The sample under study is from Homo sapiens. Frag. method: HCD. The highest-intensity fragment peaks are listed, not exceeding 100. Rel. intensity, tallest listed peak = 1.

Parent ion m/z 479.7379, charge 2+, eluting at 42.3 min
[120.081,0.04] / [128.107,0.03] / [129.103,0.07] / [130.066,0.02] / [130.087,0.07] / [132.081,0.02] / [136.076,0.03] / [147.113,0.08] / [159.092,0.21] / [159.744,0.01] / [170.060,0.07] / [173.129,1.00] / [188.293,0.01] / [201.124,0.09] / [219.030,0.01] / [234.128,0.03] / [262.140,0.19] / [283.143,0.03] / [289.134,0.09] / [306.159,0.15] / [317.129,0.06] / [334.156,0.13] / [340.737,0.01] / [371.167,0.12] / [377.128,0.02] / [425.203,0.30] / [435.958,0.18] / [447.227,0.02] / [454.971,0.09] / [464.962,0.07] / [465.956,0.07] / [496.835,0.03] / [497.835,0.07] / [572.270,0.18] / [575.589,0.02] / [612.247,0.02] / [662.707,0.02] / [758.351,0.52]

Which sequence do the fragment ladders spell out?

For precursor m/z 479.7379 and charge 2+: neutral mass 957.461 Da.

y series, read from the C-terminus, beginning at water plus a proton (19.018):
y1 147.113: +128.095 = K
y2 262.140: +115.027 = D
y3 425.203: +163.063 = Y
y4 572.270: +147.067 = F
y5 758.351: +186.081 = W
Subtract the last y ion from the whole peptide (MH+): 200.12 = a gap consistent with L/I + S, or T + V

These singly charged ions give only part of the sequence: (200.12 Da)WFYDK.

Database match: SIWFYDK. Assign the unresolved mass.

SI accounts for the 200.12 gap (calc. 200.116).
The peptide's calculated mass is 957.460 Da.

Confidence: very high, 99%
Marked peaks:
| m/z | ion |
|---|---|
| 120.08 | F immonium |
| 129.10 | y1-18 |
| 130.09 | y1-17 |
| 136.08 | Y immonium |
| 147.11 | y1 |
| 159.09 | W immonium |
| 173.13 | a2 |
| 201.12 | b2 |
| 262.14 | y2 |
| 306.16 | internal WF-28 |
| 334.16 | internal WF |
| 371.17 | y5-17^2+ |
| 425.20 | y3 |
| 572.27 | y4 |
| 612.25 | internal WFYD |
| 758.35 | y5 |